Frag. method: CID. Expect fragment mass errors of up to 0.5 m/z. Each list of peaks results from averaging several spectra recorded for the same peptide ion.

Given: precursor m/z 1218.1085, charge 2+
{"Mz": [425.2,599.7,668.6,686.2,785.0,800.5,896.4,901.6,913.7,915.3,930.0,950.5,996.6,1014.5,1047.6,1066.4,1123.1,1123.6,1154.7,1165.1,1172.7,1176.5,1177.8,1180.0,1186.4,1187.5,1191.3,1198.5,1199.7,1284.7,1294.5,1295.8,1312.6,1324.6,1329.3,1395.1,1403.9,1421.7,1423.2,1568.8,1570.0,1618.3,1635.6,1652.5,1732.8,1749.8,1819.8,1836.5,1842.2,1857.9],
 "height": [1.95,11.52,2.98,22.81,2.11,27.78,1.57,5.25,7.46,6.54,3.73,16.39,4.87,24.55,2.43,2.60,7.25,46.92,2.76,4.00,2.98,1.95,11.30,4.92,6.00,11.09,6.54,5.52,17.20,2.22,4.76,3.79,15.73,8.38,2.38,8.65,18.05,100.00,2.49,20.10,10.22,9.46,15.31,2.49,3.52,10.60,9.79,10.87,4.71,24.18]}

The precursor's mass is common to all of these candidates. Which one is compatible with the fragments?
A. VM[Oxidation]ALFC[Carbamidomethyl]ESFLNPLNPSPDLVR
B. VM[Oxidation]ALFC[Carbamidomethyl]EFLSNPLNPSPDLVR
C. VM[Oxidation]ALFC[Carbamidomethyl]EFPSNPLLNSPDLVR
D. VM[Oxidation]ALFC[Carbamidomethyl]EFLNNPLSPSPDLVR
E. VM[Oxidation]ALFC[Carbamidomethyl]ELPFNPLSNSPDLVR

Candidate C. b and y ion matches: 8 for A, 10 for B, 16 for C, 10 for D and 9 for E.

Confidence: almost certain
Explained peaks: 1421.7 (y13), 1123.6 (y10), 800.5 (y7), 1014.5 (b8), 1857.9 (y16), 686.2 (y6), 1568.8 (y14), 1312.6 (b11), 1635.6 (b14), 1749.8 (b15), 1570.0 (y14 iso1), 1819.8 (b16-NH3), 1324.6 (y12), 913.7 (y8), 1198.5 (b10), 996.6 (b8-H2O), 1294.5 (b11-H2O), 1732.8 (b15-NH3), 785.0 (y14++), 896.4 (y8-NH3)